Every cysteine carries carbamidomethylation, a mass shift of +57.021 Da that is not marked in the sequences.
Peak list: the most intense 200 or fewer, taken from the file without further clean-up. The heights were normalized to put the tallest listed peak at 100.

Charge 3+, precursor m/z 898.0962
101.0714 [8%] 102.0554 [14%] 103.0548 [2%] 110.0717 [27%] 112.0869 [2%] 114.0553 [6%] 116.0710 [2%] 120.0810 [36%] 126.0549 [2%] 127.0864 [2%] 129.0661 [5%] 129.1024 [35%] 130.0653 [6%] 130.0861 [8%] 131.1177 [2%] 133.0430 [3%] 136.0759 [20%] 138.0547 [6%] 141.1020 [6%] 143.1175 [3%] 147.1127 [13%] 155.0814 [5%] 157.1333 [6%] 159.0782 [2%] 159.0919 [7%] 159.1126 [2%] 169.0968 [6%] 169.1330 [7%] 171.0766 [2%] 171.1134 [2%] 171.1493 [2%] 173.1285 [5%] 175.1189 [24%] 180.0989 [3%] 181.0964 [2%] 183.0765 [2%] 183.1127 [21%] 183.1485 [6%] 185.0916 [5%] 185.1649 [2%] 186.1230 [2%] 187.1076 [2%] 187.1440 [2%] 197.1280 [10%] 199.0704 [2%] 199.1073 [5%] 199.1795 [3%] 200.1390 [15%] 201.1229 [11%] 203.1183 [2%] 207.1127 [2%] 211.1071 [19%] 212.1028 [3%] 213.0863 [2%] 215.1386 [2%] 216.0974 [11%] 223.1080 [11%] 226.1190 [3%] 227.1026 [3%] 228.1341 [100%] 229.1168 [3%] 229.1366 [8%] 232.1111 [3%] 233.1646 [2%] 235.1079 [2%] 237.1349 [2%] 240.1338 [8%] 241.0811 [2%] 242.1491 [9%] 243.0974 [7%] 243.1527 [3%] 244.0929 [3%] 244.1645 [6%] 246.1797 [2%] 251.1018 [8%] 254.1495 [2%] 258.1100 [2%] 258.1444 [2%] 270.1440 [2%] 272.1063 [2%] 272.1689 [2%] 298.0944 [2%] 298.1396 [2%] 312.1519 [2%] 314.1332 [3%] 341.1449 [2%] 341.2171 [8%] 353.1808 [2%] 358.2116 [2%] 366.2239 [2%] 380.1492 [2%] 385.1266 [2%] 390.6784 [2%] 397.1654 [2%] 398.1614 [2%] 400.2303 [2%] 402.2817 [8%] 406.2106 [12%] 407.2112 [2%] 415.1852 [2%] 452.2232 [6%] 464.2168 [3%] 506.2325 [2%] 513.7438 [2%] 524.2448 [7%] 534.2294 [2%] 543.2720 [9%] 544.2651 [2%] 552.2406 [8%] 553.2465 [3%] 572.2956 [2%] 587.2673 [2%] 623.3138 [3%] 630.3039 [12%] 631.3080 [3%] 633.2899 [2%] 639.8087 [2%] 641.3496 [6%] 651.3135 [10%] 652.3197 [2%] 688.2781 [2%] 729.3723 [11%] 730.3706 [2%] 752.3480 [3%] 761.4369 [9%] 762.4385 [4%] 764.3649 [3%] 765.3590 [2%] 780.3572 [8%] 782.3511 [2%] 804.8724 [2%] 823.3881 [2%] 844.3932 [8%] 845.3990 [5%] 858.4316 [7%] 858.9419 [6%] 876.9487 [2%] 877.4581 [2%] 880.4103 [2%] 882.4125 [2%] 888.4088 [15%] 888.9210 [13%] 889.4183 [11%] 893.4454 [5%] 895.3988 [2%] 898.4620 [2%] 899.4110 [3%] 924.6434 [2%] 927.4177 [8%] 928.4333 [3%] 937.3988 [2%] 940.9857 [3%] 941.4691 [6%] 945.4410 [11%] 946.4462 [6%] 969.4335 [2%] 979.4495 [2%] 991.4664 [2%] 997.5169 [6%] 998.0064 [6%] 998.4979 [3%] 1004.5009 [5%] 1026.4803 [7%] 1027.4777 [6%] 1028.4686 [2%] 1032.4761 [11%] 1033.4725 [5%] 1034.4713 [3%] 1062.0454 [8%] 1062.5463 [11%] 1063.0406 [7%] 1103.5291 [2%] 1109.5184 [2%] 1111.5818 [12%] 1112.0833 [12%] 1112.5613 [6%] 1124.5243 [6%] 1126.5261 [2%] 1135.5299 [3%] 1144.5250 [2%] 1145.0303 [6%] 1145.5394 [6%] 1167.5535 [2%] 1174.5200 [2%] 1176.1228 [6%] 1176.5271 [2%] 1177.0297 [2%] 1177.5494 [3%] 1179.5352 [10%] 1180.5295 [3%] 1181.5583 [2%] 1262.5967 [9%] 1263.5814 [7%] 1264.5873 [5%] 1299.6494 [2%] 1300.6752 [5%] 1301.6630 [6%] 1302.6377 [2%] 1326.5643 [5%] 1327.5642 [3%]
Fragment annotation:
E immonium	102.06
H immonium	110.07
F immonium	120.08
y1-H2O	129.10
y1-NH3	130.09
C(cam) immonium	133.04
y1	147.11
a2	200.14
b2-NH3	211.11
b2	228.13
b2 iso1	229.14
y2	246.18
PES internal	314.13
b3	341.22
SHC internal	385.13
HCV internal	397.17
y3	406.21
y3 iso1	407.21
y8-H2O++	464.22
y4	543.27
PESTH internal	552.24
PESTH internal iso1	553.25
y5	630.30
y5 iso1	631.31
y6	729.37
y6 iso1	730.37
y7	844.39
y7 iso1	845.40
y8-H2O	927.42
y8-NH3	928.43
y8	945.44
y8 iso1	946.45
y16++	969.43
y9	1032.48
y9 iso1	1033.47
y9 iso2	1034.47
b10-NH3	1103.53
b20-NH3++	1135.53
y20++	1176.53
y20++ iso1	1177.03
y10	1179.54
y10 iso1	1180.53
y11	1326.56
y11 iso1	1327.56
Proposed peptide: LNLPESTHVEFVM[Oxidation]FSTDVSHCVK
Match probability: 99%
Mods: oxidation on M13
Molecular formula: C118H182N30O38S2
Theoretical neutral mass: 2691.2673 Da
Share of listed intensity explained: 39%
Bonds covered: 14 of 22
Protein: Schlafen family member 5 (SLFN5, Q08AF3)
Protein positions: 187-209
Protein's organism: Homo sapiens

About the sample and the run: The sample under study is from Homo sapiens. Digestion: trypsin. Precursor fragmentation: HCD.